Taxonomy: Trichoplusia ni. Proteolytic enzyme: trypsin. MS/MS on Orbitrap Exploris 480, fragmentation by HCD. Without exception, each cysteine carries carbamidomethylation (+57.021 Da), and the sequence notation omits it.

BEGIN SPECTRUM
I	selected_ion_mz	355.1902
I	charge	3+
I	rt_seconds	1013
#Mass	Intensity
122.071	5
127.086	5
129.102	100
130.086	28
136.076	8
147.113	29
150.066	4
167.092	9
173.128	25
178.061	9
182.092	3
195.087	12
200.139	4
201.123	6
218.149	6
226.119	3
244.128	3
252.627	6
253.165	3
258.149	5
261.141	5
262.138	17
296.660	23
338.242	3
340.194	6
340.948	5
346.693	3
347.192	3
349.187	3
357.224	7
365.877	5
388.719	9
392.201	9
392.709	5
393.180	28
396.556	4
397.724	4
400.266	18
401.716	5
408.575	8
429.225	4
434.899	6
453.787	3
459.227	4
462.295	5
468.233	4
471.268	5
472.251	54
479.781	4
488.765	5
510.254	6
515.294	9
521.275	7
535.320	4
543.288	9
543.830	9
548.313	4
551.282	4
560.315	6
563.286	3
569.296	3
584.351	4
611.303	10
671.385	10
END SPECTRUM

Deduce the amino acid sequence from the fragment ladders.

Precursor: m/z 355.1902; charge: 3+; neutral mass: 1062.549 Da.

Starting from water plus a proton (19.018), the y series reads from the C-terminus:
y1 147.113: +128.095 = K
y2 262.138: +115.025 = D
y3 393.180: +131.042 = M
y4 521.275: +128.095 = K
Delta (MH+ - last y): 542.28 = an unresolved gap

b ladder, read from the N-terminal end, beginning with a proton (1.007):
b2 201.123: +200.116 = a gap that may be L/I + S, or T + V (this step gives no order)
b3 357.224: +156.101 = R
b4 472.251: +115.027 = D
b5 543.288: +71.037 = A
b6 671.385: +128.097 = K
From the last b ion up to MH+ less water: 374.16 = an unresolved gap

Putting the steps together: <gap 200.116>RDAKMDK. This is not a full sequence.

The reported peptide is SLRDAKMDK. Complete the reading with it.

- SL: calculated 200.116, observed 200.116
The peptide's calculated mass is 1062.549 Da.

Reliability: 99%
What each peak is:
147.11 y1 +K
262.14 y2 +D
393.18 y3 +M
521.28 y4 +K
261.14 y4^2+
296.66 y5^2+ +A
488.77 y8^2+ +LRD
201.12 b2 +SL
357.22 b3 +R
472.25 b4 +D
543.29 b5 +A
671.39 b6 +K
401.72 b7^2+ +M
459.23 b8^2+ +D
129.10 y1-H2O
130.09 y1-NH3
244.13 y2-H2O
252.63 y4-NH3^2+
340.19 b3-NH3
392.71 b7-H2O^2+
173.13 a2
515.29 a5
349.19 parent-H2O^3+
200.14 internal AK
471.27 internal RDAK